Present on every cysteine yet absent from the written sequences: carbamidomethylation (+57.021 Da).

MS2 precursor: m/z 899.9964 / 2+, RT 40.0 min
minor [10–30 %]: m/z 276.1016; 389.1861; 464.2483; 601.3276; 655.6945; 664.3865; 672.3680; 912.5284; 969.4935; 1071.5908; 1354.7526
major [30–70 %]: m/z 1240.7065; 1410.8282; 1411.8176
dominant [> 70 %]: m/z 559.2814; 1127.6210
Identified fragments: y_13+ at 1127.6210; y_14+ at 1240.7065; b_2+ at 276.1016; b_3+ at 389.1861; b_6+ at 672.3680; y_10+ at 912.5284
Proposed sequence: M(+15.99)QIGILGGTGPLGSALAAR (confidence 90%)
Modified residues: oxidation on M1 | Chemical formula: C77H135N23O24S | Calculated mass: 1797.9771 Da | Share of listed intensity explained: 44% | Backbone bonds with an ion: 5 of 18 | Protein's organism: Ferrimicrobium acidiphilum | Order taken from the database: M1-Q2, G4-I5, G7-T9, G10-R19

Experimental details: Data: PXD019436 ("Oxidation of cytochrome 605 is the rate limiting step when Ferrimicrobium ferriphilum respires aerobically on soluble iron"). Taxon: Ferrimicrobium acidiphilum DSM 19497. Sample conditions: strain: DSM 19497; material: cells. The sample was digested using trypsin. Which instrument and fragmentation? Orbitrap Fusion and HCD.